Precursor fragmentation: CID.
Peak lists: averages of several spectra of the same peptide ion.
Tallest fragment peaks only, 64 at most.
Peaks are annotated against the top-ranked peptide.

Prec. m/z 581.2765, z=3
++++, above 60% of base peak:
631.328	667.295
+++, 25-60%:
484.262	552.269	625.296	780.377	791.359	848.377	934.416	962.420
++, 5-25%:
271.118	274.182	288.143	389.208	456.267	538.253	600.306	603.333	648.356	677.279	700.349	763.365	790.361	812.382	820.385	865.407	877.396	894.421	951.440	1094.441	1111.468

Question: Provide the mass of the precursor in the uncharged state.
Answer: Take the m/z, subtract 1.00728, multiply what remains by 3, and you get 1740.808 Da.

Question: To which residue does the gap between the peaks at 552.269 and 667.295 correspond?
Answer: For a gap of 115.026, the match is aspartate (D), with residue mass 115.027.

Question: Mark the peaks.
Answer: 667.295 is y5; 631.328 is b5; 552.269 is y4; 484.262 is b4; 962.420 is b8; 780.377 is y6; 934.416 is y8-NH3; 791.359 is b6; 848.377 is b7; 951.440 is y8; 274.182 is y2; 603.333 is a5; 894.421 is y7; 456.267 is a4; 389.208 is y3; 271.118 is b2-NH3; 877.396 is y7-NH3; 763.365 is a6; 288.143 is b2; 538.253 is b9 2+; 1094.441 is y9-NH3; 820.385 is a7; 1111.468 is y9

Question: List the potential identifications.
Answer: MRPVFC(+57.02)GNLDYDVR
Conf.: very high

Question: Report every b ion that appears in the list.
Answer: b2, b4, b5, b6, b7, b8 and b9.